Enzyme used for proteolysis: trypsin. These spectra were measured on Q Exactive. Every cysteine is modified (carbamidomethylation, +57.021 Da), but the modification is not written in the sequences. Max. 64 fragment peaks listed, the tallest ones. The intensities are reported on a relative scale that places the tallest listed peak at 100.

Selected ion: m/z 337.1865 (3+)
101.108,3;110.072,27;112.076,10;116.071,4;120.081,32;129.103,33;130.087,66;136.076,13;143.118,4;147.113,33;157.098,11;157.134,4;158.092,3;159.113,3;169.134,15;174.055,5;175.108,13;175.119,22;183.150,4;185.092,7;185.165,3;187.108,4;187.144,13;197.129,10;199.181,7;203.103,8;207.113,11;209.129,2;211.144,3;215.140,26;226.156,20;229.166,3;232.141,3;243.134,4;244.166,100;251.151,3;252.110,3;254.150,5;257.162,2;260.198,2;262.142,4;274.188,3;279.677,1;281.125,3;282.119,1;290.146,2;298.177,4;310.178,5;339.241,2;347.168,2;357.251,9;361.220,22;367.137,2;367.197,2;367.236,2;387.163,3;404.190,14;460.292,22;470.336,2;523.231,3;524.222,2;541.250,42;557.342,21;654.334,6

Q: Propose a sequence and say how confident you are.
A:
#1 LELIHNDR, probability 0.99

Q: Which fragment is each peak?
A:
175.119: y1
290.146: y2
404.190: y3
541.250: y4
654.334: y5
243.134: b2
158.092: y1-NH3
387.163: y3-NH3
524.222: y4-NH3
215.140: a2
367.137: HND internal
110.072: Imm-H

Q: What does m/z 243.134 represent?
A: m/z 243.134 = b2; the first 2 residues (LE), charge 1+.

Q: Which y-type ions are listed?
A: y1, y2, y3, y4 and y5.

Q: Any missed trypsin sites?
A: Missed cleavages: none.

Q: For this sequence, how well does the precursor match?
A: Expected m/z 337.1857; deviation +2.4 ppm.